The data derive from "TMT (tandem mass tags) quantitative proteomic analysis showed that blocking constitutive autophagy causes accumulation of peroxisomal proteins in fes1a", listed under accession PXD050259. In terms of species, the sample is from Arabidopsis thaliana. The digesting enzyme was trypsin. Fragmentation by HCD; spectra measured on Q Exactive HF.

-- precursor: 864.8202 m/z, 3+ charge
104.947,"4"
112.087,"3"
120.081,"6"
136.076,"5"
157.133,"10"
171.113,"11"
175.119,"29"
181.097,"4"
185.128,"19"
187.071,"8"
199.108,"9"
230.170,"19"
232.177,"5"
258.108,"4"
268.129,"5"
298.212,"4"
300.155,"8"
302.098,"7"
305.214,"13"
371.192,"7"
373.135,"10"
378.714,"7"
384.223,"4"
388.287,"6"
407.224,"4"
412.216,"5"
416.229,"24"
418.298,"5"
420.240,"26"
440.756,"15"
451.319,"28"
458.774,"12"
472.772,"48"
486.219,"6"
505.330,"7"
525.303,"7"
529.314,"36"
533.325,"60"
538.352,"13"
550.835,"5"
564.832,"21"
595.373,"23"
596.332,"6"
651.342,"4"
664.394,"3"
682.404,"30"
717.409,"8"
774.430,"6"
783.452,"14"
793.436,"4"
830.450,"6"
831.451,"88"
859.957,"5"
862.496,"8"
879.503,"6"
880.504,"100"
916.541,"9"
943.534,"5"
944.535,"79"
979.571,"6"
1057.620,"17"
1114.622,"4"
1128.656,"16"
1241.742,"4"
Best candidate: [TMTpro]-DIPSGGIIALADADVPTSGSK[TMTpro] [0.99]
Elemental formula: C101[13C]14H192N24[15N]4O38
Theoretical neutral mass: 2591.4303 Da
Backbone bonds with an ion: 16 of 20
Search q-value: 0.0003
Measured neutral mass: 2591.439 Da
Order not shown by the fragments: P3-S4, A11-D14
Interpreted peaks: [(157.133, "int IA-CO"), (171.113, "int GI"), (181.097, "int PT-H2O"), (185.128, "int IA"), (187.071, "int AD"), (199.108, "int PT"), (258.108, "int ADA"), (298.212, "int IIA"), (300.155, "int LAD"), (302.098, "int DAD"), (305.214, "whole tag"), (371.192, "int ALAD"), (373.135, "int ADAD"), (412.216, "int PSGGI"), (420.240, "b1+"), (440.756, "y6++"), (451.319, "y1+"), (505.330, "a2+"), (525.303, "int PSGGII"), (533.325, "b2+"), (538.352, "y2+"), (595.373, "y3+"), (664.394, "y4-H2O+"), (682.404, "y4+"), (717.409, "b4+"), (774.430, "b5+"), (783.452, "y5+"), (831.451, "b6+"), (862.496, "y6-H2O+"), (880.504, "y6+"), (916.541, "a7+"), (944.535, "b7+"), (979.571, "y7+"), (1057.620, "b8+"), (1128.656, "b9+"), (1241.742, "b10+")]